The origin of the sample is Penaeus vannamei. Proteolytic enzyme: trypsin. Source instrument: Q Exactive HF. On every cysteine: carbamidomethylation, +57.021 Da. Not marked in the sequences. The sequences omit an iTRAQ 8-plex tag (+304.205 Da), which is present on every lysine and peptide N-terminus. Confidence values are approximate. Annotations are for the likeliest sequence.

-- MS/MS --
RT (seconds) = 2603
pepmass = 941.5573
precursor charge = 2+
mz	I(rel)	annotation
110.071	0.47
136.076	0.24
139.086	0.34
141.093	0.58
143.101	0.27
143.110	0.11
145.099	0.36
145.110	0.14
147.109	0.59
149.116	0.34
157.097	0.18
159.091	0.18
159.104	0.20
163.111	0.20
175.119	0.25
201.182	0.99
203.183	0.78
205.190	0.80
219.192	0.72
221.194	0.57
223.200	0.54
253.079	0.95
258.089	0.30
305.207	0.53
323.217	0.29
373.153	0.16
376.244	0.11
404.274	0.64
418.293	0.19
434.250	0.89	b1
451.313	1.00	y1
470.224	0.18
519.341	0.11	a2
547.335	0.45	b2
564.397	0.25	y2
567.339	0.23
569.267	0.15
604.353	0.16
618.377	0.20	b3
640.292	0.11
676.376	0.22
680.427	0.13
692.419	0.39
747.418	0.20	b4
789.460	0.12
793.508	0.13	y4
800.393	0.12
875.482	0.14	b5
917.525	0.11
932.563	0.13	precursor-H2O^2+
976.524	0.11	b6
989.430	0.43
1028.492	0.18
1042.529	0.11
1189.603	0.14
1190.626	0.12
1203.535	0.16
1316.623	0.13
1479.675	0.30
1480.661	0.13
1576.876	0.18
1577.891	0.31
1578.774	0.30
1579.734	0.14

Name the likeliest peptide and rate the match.
ELAEQTLTQLK
Chance of being right: 0.99

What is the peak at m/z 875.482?
The peak at m/z 875.482 is the ion b5, which here means the first 5 residues (ELAEQ), charge 1+.

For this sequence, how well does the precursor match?
Using the theoretical m/z of 941.5589, one obtains an error of -1.7 ppm.

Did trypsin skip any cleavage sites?
No missed sites.

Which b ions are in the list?
b1, b2, b3, b4, b5 and b6.